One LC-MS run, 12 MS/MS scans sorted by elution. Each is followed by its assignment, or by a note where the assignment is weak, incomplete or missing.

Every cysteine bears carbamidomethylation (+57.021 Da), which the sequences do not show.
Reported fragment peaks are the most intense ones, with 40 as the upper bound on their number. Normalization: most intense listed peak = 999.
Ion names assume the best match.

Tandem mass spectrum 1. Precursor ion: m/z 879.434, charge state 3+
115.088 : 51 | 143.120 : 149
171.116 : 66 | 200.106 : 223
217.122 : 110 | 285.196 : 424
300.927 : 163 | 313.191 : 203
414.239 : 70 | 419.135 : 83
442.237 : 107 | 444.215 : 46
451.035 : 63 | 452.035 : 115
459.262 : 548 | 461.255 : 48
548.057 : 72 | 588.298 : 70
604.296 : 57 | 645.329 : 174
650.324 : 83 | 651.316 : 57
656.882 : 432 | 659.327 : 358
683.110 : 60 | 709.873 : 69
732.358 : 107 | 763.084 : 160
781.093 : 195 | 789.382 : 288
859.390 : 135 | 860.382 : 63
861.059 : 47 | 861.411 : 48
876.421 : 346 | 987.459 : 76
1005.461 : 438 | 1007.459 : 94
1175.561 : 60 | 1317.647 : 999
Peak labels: no ion series assigned
Ranking: unknown

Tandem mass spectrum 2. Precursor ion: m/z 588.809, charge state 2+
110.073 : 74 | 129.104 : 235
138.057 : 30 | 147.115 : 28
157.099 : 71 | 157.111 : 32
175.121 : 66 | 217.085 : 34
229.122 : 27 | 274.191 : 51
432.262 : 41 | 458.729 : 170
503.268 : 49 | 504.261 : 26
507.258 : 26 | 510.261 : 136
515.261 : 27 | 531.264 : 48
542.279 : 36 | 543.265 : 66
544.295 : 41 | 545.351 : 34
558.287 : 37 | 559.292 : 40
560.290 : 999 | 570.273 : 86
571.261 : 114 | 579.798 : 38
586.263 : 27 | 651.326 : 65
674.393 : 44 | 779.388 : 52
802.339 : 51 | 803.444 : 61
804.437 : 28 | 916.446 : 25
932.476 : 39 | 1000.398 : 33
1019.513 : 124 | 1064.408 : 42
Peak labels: 175.121 is y1 +R | 432.262 is y3 +KE | 545.351 is y4 +I | 674.393 is y5 +E | 803.444 is y6 +E | 932.476 is y7 +E | 1019.513 is y8 +S | 510.261 is y8²⁺ | 157.099 is b2 +GV | 157.111 is y1-H2O | 129.104 is a2 | 579.798 is precursor-NH3²⁺
Ranking:
- GVSEEEIKER isolated at M+1: high

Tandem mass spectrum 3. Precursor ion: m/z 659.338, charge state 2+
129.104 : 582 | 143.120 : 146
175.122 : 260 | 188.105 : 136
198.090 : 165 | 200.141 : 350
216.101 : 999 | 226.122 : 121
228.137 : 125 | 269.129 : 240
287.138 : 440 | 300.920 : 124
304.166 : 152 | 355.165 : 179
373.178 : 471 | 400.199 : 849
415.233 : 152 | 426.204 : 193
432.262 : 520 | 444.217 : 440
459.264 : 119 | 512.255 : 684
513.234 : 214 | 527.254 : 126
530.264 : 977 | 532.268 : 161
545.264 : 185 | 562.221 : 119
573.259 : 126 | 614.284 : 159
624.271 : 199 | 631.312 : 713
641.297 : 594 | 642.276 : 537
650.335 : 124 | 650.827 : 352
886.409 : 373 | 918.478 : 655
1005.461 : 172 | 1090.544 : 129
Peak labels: 175.122 is y1 +R | 432.262 is y4 +IGS | 918.478 is y9 | 400.199 is b3 +RQN(deam) | 886.409 is b8 | 415.233 is y4-NH3 | 530.264 is y5-NH3 | 650.335 is precursor-H2O²⁺ | 650.827 is precursor-NH3²⁺ | 373.178 is internal SDIG
Ranking:
- RQN(deam)GLNSDIGSR: low

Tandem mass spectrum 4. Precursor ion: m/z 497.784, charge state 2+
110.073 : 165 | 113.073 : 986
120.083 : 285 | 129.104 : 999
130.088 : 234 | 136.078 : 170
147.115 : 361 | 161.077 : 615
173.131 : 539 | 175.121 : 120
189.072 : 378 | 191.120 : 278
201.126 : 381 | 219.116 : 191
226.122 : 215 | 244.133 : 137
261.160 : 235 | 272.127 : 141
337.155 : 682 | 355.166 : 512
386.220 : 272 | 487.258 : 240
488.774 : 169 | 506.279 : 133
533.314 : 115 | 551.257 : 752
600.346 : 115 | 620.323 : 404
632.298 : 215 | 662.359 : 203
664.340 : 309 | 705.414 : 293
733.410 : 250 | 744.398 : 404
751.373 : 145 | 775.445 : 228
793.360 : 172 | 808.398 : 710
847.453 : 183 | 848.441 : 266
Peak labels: 147.115 is y1 +K | 261.160 is y2 +N | 506.279 is b4 | 620.323 is b5 +N | 733.410 is b6 +L | 847.453 is b7 +N | 129.104 is y1-H2O | 130.088 is y1-NH3 | 244.133 is y2-NH3 | 705.414 is a6 | 488.774 is precursor-NH3²⁺ | 120.083 is imm(F)
Ranking:
- RTTFNLNK isolated at M+1: high

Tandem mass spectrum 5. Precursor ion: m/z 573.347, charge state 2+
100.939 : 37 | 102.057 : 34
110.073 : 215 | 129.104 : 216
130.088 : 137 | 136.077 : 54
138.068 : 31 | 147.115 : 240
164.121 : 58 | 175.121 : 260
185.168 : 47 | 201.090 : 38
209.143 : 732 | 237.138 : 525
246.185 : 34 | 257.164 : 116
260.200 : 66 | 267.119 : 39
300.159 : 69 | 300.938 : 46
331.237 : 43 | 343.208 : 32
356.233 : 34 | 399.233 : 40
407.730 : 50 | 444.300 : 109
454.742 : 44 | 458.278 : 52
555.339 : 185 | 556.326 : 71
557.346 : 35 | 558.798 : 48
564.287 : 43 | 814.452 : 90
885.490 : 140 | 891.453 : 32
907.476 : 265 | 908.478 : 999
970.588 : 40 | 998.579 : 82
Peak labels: 147.115 is y1 +K | 260.200 is y2 +I | 331.237 is y3 +A | 458.278 is b4 | 557.346 is b5 +V | 343.208 is b6²⁺ +Q | 814.452 is b7 +E | 407.730 is b7²⁺ | 885.490 is b8 +A | 998.579 is b9 +I | 129.104 is y1-H2O | 130.088 is y1-NH3 | 102.057 is imm(E)
Ranking:
- RTVTVQEAIK isolated at M+1: high

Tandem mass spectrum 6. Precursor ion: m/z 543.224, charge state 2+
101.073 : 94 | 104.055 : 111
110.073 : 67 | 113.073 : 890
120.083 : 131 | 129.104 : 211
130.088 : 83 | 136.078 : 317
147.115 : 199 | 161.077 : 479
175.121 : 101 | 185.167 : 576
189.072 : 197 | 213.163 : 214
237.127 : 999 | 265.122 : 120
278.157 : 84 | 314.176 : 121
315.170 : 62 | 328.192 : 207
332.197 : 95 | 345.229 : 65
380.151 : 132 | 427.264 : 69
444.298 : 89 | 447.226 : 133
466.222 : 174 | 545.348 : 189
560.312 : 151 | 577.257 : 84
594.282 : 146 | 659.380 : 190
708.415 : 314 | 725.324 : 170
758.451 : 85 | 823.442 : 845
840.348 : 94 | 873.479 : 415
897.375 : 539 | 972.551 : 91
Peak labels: 147.115 is y1 +K | 278.157 is y2 +M | 466.222 is y4 +GM | 594.282 is y5 +Q | 725.324 is y6 +M | 840.348 is y7 +N(deam) | 897.375 is y8 +G | 189.072 is b2 +GM | 129.104 is y1-H2O | 130.088 is y1-NH3 | 577.257 is y5-NH3 | 161.077 is a2 | 101.073 is imm(Q) | 104.055 is imm(M)
Ranking:
- GMGN(deam)MQGMMK: high

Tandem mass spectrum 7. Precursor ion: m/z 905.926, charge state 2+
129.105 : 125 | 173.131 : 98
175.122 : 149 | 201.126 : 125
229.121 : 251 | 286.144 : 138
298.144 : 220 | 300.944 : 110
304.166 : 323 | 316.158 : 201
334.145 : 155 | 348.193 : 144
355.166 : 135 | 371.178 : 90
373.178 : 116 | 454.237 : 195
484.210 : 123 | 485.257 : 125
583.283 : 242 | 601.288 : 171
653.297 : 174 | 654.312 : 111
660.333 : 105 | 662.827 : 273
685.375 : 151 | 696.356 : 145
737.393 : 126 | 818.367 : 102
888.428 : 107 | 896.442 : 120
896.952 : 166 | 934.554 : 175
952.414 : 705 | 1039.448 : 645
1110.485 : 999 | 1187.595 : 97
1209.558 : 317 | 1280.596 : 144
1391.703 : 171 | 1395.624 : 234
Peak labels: 348.193 is y4 | 685.375 is y7 +SLH | 485.257 is y10²⁺ +NGI | 1187.595 is y12 +AM(ox) | 334.145 is b3 +EFG | 129.105 is y1-H2O
Ranking:
- EFGMSAAM(ox)NGISLHGGSK isolated at M+1: medium
- EFGMSAAM(ox)N(deam)GISLHGGSK: very low
Deamidation and a 13C precursor both add about 1 Da.

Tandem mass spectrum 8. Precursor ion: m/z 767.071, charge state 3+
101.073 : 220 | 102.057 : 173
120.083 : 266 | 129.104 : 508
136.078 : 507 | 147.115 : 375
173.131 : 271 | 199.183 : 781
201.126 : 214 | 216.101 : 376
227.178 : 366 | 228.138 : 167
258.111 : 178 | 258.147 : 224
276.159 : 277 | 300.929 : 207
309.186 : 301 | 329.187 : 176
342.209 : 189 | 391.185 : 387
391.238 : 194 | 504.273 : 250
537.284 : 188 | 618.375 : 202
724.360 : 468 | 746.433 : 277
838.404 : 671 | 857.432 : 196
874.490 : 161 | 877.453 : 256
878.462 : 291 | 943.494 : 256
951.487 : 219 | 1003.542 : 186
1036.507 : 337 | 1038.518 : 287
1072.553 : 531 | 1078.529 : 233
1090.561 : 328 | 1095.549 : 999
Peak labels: 147.115 is y1 +K | 276.159 is y2 +E | 391.185 is y3 +D | 504.273 is y4 +I | 724.360 is y6 +GY | 838.404 is y7 +N | 951.487 is y8 +L | 1038.518 is y9 +S | 1095.549 is y10 +G | 391.238 is b3 +KYV | 618.375 is b5 +NL | 746.433 is b6 +Q | 874.490 is b7 +Q | 1003.542 is b8 +E | 1090.561 is b9 +S | 129.104 is y1-H2O | 258.147 is y2-H2O | 1078.529 is y10-NH3 | 1072.553 is b9-H2O | 173.131 is internal SI-CO | 201.126 is internal SI | 228.138 is internal NL | 258.111 is internal QE | 101.073 is imm(Q) | 102.057 is imm(E) | 136.078 is imm(Y)
Ranking:
- KYVNLQQESIGSLNGYIDEK isolated at M+1: high

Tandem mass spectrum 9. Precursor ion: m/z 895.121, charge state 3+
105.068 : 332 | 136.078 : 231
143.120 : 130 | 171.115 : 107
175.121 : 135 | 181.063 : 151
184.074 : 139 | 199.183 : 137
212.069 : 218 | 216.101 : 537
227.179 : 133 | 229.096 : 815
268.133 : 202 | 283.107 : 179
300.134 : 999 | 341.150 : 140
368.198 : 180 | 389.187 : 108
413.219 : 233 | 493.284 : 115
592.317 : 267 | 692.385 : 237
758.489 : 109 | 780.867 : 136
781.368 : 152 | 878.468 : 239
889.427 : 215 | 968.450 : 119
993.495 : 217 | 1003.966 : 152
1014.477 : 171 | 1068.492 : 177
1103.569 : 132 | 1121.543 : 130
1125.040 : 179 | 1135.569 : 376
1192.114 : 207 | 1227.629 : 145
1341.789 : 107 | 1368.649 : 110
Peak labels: 175.121 is y1 +R | 692.385 is y6 | 878.468 is y7 +W | 993.495 is y8 +D | 1121.543 is y9 +Q | 889.427 is y17²⁺ | 1135.569 is y21²⁺ | 1192.114 is y22²⁺ +I | 1227.629 is y23²⁺ +A | 229.096 is b2 +NN | 300.134 is b3 +A | 413.219 is b4 +I | 1103.569 is y21-CH4SO²⁺ | 212.069 is b2-NH3 | 283.107 is b3-NH3 | 199.183 is internal II-CO | 216.101 is internal SQ | 227.179 is internal II | 493.284 is internal IELH
Ranking:
- NNAIIELHPGAGGTESQDWGSM(ox)LLR isolated at M+1: fairly high

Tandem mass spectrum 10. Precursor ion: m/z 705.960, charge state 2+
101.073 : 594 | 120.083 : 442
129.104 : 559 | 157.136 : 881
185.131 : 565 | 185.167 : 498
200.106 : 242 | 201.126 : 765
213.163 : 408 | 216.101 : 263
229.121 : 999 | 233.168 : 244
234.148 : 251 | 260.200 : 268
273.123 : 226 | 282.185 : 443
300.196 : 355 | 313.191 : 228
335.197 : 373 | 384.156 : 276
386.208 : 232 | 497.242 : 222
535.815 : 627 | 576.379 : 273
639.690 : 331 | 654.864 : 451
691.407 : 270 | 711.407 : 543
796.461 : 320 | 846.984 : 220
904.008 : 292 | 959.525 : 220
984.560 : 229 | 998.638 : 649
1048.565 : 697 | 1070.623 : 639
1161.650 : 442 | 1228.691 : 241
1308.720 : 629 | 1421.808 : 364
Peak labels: 998.638 is y9 | 213.163 is b2 +IV | 300.196 is b3 +S | 282.185 is b3-H2O | 185.167 is a2
Ranking:
- IVSLPILLVNTTK: low

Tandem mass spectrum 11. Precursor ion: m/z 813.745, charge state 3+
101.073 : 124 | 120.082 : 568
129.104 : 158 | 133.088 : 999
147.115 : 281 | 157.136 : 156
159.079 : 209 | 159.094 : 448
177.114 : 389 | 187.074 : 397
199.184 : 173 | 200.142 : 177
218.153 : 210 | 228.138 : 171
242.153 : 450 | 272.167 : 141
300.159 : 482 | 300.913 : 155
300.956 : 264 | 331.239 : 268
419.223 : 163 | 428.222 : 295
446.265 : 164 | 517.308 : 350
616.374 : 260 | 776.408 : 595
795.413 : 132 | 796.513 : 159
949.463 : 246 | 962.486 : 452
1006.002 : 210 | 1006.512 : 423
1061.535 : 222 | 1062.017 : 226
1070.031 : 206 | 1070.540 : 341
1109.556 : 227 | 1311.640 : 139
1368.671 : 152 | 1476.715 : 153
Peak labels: 147.115 is y1 +K | 218.153 is y2 +A | 331.239 is y3 +L | 446.265 is y4 +D | 517.308 is y5 +A | 616.374 is y6 +V | 776.408 is y7 +C | 962.486 is y8 +W | 1109.556 is y9 +F | 1368.671 is y12 +TSA | 949.463 is y17²⁺ | 1006.002 is y18²⁺ +L | 1070.031 is y19²⁺ +Q | 187.074 is b2 +DA | 300.159 is b3 +I | 428.222 is b4 +Q | 1070.540 is b10 | 1476.715 is b14 | 129.104 is y1-H2O | 200.142 is y2-H2O | 1061.535 is y19-NH3²⁺ | 1311.640 is b13-H2O | 159.079 is a2 | 272.167 is a3 | 242.153 is internal IQ | 101.073 is imm(Q) | 120.082 is imm(F) | 159.094 is imm(W) | 1006.512 is y18²⁺ isotope
Ranking:
- DAIQLASSHFTSAFWCVADLAK isolated at M+1: high

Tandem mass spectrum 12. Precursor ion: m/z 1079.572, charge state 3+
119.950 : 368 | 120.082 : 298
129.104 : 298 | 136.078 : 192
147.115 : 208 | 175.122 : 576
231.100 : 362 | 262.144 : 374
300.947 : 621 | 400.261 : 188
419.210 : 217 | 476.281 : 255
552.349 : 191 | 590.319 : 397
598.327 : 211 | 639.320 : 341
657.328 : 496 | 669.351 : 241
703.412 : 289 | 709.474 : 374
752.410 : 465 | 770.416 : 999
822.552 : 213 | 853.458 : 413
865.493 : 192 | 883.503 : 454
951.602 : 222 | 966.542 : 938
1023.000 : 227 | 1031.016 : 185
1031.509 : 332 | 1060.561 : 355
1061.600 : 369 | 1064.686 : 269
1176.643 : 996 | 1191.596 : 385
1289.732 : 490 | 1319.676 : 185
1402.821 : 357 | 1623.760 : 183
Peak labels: 147.115 is y1 +K | 262.144 is y2 +D | 476.281 is y4 +TI | 590.319 is y5 +N | 703.412 is y6 +L | 1060.561 is y9 +DEL | 1191.596 is y10 +M | 1319.676 is y11 +Q | 400.261 is b4 | 709.474 is b7 +PVI | 822.552 is b8 +L | 951.602 is b9 +E | 1064.686 is b10 +L | 129.104 is y1-H2O | 552.349 is b11-H2O²⁺ | 120.082 is imm(F)
Ranking:
- KLGTPVILELGTN(deam)GAFTDSQMDELLNTIDK isolated at M+2: medium
- KLGTPVILELGTNGAFTDSQMDELLNTIDK isolated at M+3: very low
Deamidation and a 13C precursor both add about 1 Da.

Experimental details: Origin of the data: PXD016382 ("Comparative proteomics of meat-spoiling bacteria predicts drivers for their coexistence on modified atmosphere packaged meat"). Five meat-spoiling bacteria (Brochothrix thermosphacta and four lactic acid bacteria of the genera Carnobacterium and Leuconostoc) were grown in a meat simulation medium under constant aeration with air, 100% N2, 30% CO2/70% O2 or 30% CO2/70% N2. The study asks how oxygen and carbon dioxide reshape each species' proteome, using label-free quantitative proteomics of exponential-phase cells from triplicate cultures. Experimental condition: material: bacterial cells; medium: meat simulation medium; time: exponential growth phase. The proteins underwent trypsin digestion. Precursors were fragmented using HCD; instrument: Q Exactive HF-X.